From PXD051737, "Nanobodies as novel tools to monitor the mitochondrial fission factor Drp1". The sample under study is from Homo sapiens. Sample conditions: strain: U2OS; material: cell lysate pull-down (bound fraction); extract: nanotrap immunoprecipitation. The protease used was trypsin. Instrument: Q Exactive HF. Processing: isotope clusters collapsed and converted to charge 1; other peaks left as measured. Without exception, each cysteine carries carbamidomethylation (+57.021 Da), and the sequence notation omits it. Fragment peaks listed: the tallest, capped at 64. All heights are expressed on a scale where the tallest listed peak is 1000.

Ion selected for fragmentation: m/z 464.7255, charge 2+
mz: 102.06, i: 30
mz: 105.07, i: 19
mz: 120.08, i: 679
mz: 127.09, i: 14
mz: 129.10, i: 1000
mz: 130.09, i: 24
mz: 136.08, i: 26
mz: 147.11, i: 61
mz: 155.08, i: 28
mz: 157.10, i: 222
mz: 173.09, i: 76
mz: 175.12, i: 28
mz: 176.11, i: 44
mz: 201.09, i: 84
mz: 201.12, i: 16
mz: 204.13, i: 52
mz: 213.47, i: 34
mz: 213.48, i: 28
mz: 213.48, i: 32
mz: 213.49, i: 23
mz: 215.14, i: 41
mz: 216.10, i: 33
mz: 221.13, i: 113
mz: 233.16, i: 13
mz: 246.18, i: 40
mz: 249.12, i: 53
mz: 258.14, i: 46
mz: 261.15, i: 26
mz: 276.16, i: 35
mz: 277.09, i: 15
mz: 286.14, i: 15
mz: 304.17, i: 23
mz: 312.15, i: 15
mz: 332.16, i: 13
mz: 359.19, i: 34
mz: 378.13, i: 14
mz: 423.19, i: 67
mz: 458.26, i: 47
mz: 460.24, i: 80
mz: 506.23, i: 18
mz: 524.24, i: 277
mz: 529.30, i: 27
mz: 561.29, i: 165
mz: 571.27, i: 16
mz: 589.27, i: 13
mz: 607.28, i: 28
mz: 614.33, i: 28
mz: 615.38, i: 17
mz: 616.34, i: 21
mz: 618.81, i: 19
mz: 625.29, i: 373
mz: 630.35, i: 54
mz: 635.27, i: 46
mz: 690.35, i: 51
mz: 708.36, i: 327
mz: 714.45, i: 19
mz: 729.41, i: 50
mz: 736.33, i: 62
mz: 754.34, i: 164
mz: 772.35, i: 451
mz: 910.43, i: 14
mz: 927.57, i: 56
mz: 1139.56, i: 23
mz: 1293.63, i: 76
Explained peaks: 147.11 y1 +K | 276.16 y2 +E | 423.19 y3 +M(ox) | 524.24 y4 +T | 625.29 y5 +T | 772.35 y6 +F | 157.10 b2 +GV | 304.17 b3 +F | 130.09 y1-NH3 | 258.14 y2-H2O | 359.19 y3-CH4SO | 460.24 y4-CH4SO | 506.23 y4-H2O | 561.29 y5-CH4SO | 607.28 y5-H2O | 708.36 y6-CH4SO | 754.34 y6-H2O | 129.10 a2 | 221.13 int. FT-CO | 249.12 int. FT | 277.09 int. M(ox)E | 378.13 int. TM(ox)E | 102.06 imm E | 120.08 imm F
Suggested sequence: GVFTTM(ox)EK
Confidence in the match: firm, 99%
Theoretical neutral mass: 927.4372 Da
Intensity explained: 76%
Bond coverage: 6 of 7
Precursor neutral mass: 927.436 Da
Cleavage: one end was not made by the enzyme